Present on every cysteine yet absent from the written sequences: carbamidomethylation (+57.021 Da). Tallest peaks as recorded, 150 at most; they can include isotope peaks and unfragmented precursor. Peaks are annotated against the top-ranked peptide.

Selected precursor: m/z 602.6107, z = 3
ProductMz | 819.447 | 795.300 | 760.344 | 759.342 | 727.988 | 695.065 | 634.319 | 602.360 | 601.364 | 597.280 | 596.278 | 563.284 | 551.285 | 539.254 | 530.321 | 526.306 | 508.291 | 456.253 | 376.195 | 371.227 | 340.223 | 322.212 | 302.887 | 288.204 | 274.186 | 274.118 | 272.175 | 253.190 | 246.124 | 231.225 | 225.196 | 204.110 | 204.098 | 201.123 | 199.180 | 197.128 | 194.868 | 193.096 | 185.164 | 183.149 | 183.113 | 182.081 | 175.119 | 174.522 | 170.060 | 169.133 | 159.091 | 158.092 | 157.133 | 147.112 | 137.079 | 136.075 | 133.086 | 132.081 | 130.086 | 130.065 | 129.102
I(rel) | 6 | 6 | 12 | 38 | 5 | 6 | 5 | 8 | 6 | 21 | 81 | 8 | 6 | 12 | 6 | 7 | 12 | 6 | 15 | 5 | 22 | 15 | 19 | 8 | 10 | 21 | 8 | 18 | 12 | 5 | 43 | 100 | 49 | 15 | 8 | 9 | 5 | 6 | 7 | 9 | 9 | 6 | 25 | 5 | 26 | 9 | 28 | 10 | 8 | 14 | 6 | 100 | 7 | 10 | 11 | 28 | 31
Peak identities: 175.12 y1, 376.20 y3, 539.25 y4, 596.28 y5, 759.34 y6, 253.19 b2, 340.22 b3, 526.31 b4, 158.09 y1-NH3, 322.21 b3-H2O, 508.29 b4-H2O, 225.20 a2, 183.11 internal-IS-H2O, 201.12 internal-IS, 246.12 internal-SW-CO, 274.12 internal-SW, 136.08 immonium Y, 159.09 immonium W, 137.08 immonium Y+i, 597.28 y5+i, 760.34 y6+i
Call: (+26)-LISWYDNEYGYSNR, 85%
PTMs: an acetaldehyde adduct on the N-terminus; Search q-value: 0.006; Neutral mass: 1804.810 Da

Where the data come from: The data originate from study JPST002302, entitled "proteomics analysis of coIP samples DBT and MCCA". Source organism: Mus musculus. Sample conditions: genotype: wild type; treatment: IgG control pull-down. The proteins were cleaved with trypsin. Instrument: Q Exactive (fragmentation by HCD).